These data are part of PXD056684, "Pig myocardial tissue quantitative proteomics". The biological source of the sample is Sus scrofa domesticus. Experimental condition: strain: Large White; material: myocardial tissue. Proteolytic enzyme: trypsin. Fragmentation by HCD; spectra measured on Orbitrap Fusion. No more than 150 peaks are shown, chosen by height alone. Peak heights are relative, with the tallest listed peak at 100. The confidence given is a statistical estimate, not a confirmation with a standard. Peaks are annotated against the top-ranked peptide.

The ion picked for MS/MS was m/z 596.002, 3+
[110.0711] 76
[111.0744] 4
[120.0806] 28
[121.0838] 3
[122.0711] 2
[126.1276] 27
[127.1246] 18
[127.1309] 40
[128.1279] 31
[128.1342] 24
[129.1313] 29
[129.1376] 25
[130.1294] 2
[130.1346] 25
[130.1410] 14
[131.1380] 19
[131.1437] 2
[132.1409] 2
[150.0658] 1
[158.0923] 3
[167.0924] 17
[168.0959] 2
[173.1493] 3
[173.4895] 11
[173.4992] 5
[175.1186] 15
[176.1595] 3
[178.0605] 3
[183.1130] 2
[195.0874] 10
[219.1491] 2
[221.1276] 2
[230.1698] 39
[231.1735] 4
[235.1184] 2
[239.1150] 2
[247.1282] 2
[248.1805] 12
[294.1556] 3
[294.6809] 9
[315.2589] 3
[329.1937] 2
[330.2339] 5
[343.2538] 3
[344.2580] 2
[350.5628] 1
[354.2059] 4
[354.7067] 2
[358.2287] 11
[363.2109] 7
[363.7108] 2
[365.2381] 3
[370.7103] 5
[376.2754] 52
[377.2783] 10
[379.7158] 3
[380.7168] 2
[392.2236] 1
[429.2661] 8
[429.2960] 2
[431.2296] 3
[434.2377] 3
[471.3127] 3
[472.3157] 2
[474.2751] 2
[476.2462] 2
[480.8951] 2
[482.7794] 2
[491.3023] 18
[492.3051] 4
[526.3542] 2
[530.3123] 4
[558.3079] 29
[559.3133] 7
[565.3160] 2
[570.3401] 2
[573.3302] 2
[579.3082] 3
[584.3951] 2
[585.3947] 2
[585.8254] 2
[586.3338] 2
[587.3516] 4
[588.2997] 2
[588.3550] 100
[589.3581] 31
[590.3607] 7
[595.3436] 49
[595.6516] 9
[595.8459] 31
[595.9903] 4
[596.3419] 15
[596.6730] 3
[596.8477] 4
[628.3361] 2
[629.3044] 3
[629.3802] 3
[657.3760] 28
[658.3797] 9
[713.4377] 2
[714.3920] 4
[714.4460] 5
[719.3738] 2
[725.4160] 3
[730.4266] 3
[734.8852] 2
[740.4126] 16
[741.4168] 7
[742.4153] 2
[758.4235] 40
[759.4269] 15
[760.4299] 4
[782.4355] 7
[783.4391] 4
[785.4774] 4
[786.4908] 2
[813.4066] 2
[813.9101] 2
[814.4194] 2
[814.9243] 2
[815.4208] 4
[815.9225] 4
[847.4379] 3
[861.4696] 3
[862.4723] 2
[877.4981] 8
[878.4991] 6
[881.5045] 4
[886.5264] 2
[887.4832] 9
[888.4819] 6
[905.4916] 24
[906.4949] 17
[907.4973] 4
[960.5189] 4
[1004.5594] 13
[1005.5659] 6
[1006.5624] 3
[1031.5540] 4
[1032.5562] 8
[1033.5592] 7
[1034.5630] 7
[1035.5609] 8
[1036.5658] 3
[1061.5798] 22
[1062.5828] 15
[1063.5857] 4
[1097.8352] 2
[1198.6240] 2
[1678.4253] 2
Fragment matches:
110.07,H immonium
111.07,H immonium isotope
120.08,F immonium
121.08,F immonium isotope
126.13,tag reporter
127.12,tag reporter
127.13,tag reporter
128.13,tag reporter
128.13,tag reporter
129.13,tag reporter
129.14,tag reporter
130.13,tag reporter
130.13,tag reporter
130.14,tag reporter
131.14,tag reporter
131.14,tag reporter
132.14,tag reporter isotope
167.09,internal GH-CO
168.10,internal GH-CO isotope
195.09,internal GH
230.17,tag ion
231.17,tag ion isotope
235.12,internal HP
294.16,internal VGH
294.68,y3++
330.23,a1
354.21,y4-H2O++
354.71,y4-H2O++ isotope
358.23,b1
363.21,y4++
363.71,y4++ isotope
376.28,y1
377.28,y1 isotope
429.27,b2
474.28,y2-NH3
491.30,y2
492.31,y2 isotope
530.31,a3
558.31,b3
559.31,b3 isotope
565.32,y8++
570.34,y3-H2O
588.36,y3
589.36,y3 isotope
590.36,y3 2nd isotope
629.38,a4
657.38,b4
658.38,b4 isotope
725.42,y4
730.43,a5
740.41,b5-H2O
741.42,b5-H2O isotope
742.42,b5-H2O 2nd isotope
758.42,b5
759.43,b5 isotope
760.43,b5 2nd isotope
782.44,y5
783.44,y5 isotope
877.50,a6
878.50,a6 isotope
881.50,y6
887.48,b6-H2O
888.48,b6-H2O isotope
905.49,b6
906.49,b6 isotope
907.50,b6 2nd isotope
1004.56,b7
1005.57,b7 isotope
1006.56,b7 2nd isotope
1061.58,b8
1062.58,b8 isotope
1063.59,b8 2nd isotope
Suggested sequence: (tmt)-QAEVTFVGHPDK(tmt) 99%
Monoisotopic mass: 1784.9827 Da
Intensity explained: 75%
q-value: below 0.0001
Precursor neutral mass: 1784.984 Da
Residues whose order the peaks leave open: none